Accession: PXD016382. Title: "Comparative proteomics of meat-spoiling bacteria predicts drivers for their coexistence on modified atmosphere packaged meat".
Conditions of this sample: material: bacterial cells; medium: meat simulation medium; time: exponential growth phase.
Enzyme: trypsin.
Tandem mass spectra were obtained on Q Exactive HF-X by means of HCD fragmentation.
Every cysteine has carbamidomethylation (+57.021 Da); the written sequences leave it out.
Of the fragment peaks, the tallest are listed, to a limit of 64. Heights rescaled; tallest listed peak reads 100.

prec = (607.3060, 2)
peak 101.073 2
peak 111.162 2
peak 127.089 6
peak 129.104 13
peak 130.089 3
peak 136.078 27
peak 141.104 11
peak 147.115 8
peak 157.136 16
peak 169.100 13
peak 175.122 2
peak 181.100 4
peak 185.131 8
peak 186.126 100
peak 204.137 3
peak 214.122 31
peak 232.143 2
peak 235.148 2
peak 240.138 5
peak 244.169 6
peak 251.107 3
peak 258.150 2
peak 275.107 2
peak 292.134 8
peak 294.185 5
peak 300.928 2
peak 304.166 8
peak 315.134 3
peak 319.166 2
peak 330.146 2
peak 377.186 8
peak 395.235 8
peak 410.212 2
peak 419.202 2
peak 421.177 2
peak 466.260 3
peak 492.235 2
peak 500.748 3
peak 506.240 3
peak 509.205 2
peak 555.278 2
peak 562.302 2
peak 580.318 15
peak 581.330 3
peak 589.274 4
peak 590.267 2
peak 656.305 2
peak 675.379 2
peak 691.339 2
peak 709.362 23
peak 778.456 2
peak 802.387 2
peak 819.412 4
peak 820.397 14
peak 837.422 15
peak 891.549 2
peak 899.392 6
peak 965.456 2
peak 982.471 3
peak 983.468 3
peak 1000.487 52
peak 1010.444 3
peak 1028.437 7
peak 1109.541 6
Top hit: NVYQEGQTFK
P(correct): 0.99
Other possibilities: -
PTMs: none
Elemental formula: C54H80N14O18
Calculated mass: 1212.5775 Da
Explained intensity: 70%
Bonds covered: 7 of 9
Protein match: Probable tRNA sulfurtransferase (thiI, A0AAW8R8J1)
Protein's organism: Carnobacterium divergens
Observed mass: 1212.597 Da
Order taken from the database: N1-V2, G6-Q7
Annotated peaks: 147.115 y1 +K; 294.185 y2 +F; 395.235 y3 +T; 580.318 y5 +GQ; 709.362 y6 +E; 837.422 y7 +Q; 1000.487 y8 +Y; 500.748 y8(2+); 214.122 b2 +NV; 377.186 b3 +Y; 129.104 y1-18; 130.089 y1-17; 562.302 y5-18; 819.412 y7-18; 820.397 y7-17; 410.212 y7-18(2+); 982.471 y8-18; 983.468 y8-17; 492.235 y8-17(2+); 186.126 a2; 292.134 YQ internal; 315.134 QEG internal; 421.177 YQE internal; 101.073 Imm-Q; 136.078 Imm-Y